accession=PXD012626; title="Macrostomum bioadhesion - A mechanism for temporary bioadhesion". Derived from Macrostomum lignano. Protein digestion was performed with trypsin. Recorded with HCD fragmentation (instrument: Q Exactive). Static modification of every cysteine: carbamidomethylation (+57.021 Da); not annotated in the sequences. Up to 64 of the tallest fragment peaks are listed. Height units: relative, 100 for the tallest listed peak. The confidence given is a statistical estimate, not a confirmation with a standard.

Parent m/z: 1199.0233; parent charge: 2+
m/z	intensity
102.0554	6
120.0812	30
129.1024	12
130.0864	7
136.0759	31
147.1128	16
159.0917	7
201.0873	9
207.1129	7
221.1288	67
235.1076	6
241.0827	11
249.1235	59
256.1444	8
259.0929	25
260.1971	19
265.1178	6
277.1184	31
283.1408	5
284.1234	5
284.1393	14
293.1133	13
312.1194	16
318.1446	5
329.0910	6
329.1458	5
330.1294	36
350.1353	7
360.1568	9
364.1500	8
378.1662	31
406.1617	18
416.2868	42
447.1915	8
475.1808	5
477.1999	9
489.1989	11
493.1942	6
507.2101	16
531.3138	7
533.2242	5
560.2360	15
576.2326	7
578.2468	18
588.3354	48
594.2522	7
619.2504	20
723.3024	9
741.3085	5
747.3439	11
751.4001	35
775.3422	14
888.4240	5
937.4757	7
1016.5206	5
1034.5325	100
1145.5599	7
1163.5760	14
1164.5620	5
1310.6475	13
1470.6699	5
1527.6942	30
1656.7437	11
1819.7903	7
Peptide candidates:
1. TFEEAYEGCFEPWYGDGVLK, 0.99
Modified residues: only the fixed ones
Theoretical neutral mass: 2396.0307 Da
Matched intensity: 92%
Assigned peaks:
147.1128 y1+
260.1971 y2+
416.2868 y4+
531.3138 y5+
588.3354 y6+
751.4001 y7+
937.4757 y8+
1034.5325 y9+
1163.5760 y10+
1310.6475 y11+
1470.6699 y12+
1527.6942 y13+
1656.7437 y14+
1819.7903 y15+
249.1235 b2+
378.1662 b3+
507.2101 b4+
578.2468 b5+
741.3085 b6+
129.1024 y1-H2O+
130.0864 y1-NH3+
1016.5206 y9-H2O+
1145.5599 y10-H2O+
360.1568 b3-H2O+
489.1989 b4-H2O+
560.2360 b5-H2O+
723.3024 b6-H2O+
221.1288 a2+
201.0873 internal-EA
207.1129 internal-AY-CO
235.1076 internal-AY
241.0827 internal-EE-H2O
256.1444 internal-PW-CO
259.0929 internal-EE
265.1178 internal-YE-CO
277.1184 internal-FE
284.1393 internal-PW
293.1133 internal-YE
312.1194 internal-EEA-H2O
329.1458 internal-GDGV
330.1294 internal-EEA
350.1353 internal-YEG
364.1500 internal-EAY
406.1617 internal-FEE
477.1999 internal-FEEA
493.1942 internal-EEAY
619.2504 internal-PWYGD
102.0554 immonium E
120.0812 immonium F
136.0759 immonium Y
159.0917 immonium W